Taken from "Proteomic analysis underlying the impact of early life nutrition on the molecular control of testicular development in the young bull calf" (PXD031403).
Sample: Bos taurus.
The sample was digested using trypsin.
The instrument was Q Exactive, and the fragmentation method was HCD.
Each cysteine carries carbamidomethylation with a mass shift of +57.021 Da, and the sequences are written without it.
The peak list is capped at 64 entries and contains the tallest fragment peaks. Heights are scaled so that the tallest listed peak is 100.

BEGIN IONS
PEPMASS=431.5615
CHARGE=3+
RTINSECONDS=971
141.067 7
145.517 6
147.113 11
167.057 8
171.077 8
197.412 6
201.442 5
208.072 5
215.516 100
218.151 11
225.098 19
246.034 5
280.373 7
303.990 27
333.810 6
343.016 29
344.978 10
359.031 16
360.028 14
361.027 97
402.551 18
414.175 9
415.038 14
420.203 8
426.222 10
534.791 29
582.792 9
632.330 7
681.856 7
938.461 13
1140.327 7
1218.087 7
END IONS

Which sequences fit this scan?
#1 SHIRTDEVHAK 99%

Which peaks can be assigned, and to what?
{"147.113": "y1", "218.151": "y2", "225.098": "b2", "402.551": "y10^3", "420.203": "b7^2", "534.791": "y9^2", "938.461": "b8"}